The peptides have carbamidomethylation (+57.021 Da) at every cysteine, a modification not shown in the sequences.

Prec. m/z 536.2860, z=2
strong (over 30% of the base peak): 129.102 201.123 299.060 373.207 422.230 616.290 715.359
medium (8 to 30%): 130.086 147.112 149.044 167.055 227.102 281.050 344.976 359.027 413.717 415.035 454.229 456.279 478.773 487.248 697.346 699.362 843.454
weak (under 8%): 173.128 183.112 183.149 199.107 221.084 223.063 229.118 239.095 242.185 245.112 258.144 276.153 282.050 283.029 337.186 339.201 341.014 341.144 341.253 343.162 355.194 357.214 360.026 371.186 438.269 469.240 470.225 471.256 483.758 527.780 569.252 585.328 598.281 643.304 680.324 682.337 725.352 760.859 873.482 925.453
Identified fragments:
- y(1)-H2O+, 129.102
- y(1)-NH3+, 130.086
- y(1)+, 147.112
- int. PE-CO, 199.107
- a(2)+, 201.123
- int. PE, 227.102
- b(2)+, 229.118
- int. LK, 242.185
- y(2)-H2O+, 258.144
- y(2)+, 276.153
- b(3)-H2O+, 339.201
- int. ENP, 341.144
- int. LKV, 341.253
- int. VEN, 343.162
- y(3)-H2O+, 355.194
- b(3)+, 357.214
- y(3)+, 373.207
- y(7)-NH3++, 413.717
- y(7)++, 422.230
- b(4)-H2O+, 438.269
- b(8)-H2O++, 454.229
- b(4)+, 456.279
- y(4)-H2O+, 469.240
- y(4)-NH3+, 470.225
- int. KVEN, 471.256
- y(8)++, 478.773
- y(4)+, 487.248
- b(5)+, 585.328
- y(5)-H2O+, 598.281
- y(5)+, 616.290
- b(6)-NH3+, 682.337
- y(6)-H2O+, 697.346
- b(6)+, 699.362
- y(6)+, 715.359
- y(7)+, 843.454
- b(8)+, 925.453
Likeliest peptide: DLKVENPEK [99%]
Molecular formula: C46H78N12O17 | Theoretical neutral mass: 1070.5608 Da | Precursor error: -3.1 ppm | Protein: Ubiquitin conjugation factor E4 B (UBE4B, O95155) | Location: 1135-1143 | Species: Homo sapiens | Stretches of unproven order: none

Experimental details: Material from Homo sapiens was analysed. Enzyme used for proteolysis: trypsin. Fragmentation was carried out by HCD.